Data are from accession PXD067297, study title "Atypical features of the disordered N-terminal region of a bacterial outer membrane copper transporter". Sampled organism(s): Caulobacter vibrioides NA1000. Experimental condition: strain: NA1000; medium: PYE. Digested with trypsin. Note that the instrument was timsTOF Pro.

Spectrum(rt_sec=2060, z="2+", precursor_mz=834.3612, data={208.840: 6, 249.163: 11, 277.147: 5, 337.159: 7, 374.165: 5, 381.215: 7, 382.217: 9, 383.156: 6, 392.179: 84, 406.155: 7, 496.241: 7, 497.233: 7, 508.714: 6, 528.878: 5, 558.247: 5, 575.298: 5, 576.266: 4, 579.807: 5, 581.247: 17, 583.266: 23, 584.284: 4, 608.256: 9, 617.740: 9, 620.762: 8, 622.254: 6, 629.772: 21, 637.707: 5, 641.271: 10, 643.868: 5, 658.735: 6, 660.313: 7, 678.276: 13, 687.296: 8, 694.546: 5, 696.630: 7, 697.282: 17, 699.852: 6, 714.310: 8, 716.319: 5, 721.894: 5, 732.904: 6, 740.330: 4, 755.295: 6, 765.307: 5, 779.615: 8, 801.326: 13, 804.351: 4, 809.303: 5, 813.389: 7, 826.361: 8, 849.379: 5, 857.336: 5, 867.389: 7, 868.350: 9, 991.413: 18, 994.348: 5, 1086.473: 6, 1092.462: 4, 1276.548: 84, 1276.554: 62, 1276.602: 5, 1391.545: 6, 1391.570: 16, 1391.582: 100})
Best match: LYDPSTW(+3.99)SMSDYAK (0.90)
Molecular formula: C74H106N16O26S; Matched intensity: 52%; Bond coverage: 9 of 13; Protein: Flagellar hook protein FlgE (flgE, P35806); Location: 308-321; Species: Caulobacter vibrioides; Measured neutral mass: 1666.708 Da; Residues the ladder does not order: L1-Y2, P4-S5, Y12-K14
What each peak is:
* 381.215 = y3
* 496.241 = y4
* 583.266 = y5
* 714.310 = y6
* 991.413 = y8
* 1092.462 = y9
* 1276.554 = y11
* 1391.582 = y12
* 392.179 = b3
* 576.266 = b5
* 867.389 = b7
* 697.282 = y6-NH3
* 581.247 = y10-H2O++
* 629.772 = y11-H2O++
* 687.296 = y12-H2O++
* 374.165 = b3-H2O
* 558.247 = b5-H2O
* 849.379 = b7-H2O
* 249.163 = a2